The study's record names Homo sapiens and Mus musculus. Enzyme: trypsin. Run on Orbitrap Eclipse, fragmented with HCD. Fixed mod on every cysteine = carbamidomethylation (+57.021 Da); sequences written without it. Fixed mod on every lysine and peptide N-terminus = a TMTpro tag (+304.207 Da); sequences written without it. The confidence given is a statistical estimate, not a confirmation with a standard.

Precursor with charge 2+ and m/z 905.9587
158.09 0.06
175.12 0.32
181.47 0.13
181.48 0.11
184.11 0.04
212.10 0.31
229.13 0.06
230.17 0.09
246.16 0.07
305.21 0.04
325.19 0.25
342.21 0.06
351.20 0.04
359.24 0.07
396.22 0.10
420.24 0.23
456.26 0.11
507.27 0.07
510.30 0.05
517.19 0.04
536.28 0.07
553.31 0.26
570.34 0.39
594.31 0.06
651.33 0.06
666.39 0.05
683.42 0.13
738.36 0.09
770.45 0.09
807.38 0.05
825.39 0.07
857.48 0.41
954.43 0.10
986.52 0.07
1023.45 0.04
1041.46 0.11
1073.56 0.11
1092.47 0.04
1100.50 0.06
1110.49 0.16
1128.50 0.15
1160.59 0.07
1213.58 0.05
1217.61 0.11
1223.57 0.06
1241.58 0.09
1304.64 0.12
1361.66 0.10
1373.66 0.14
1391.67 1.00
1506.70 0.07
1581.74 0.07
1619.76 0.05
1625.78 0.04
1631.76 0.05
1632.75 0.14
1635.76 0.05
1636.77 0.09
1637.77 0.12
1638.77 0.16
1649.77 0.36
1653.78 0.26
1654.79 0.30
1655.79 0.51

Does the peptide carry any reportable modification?
Yes (deamidation on N1).

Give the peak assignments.
175.12 y1 +R, 246.16 y2 +A, 359.24 y3 +L, 570.34 y5 +PN, 683.42 y6 +L, 770.45 y7 +S, 857.48 y8 +S, 986.52 y9 +E, 1073.56 y10 +S, 1160.59 y11 +S, 1217.61 y12 +G, 1304.64 y13 +S, 1391.67 y14 +S, 420.24 b1 +N(+0.98), 507.27 b2 +S, 594.31 b3 +S, 651.33 b4 +G, 738.36 b5 +S, 825.39 b6 +S, 954.43 b7 +E, 1041.46 b8 +S, 1128.50 b9 +S, 1241.58 b10 +L, 158.09 y1-17, 229.13 y2-17, 342.21 y3-17, 456.26 y4-17, 553.31 y5-17, 666.39 y6-17, 1373.66 y14-18, 807.38 b6-18, 1023.45 b8-18, 1110.49 b9-18, 1223.57 b10-18, 1619.76 b14-17, 1100.50 a9, 1213.58 a10, 184.11 internal-PN-28, 212.10 internal-PN, 325.19 internal-LPN, 396.22 internal-PNLA, 305.21 tag ion

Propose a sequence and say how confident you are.
1. N(+0.98)SSGSSESSLPNLAR - 0.99

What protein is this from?
AP2-associated protein kinase 1 (AAK1, Q2M2I8, Homo sapiens), residues 936 to 950 (not unique: other genes encoding it, 1).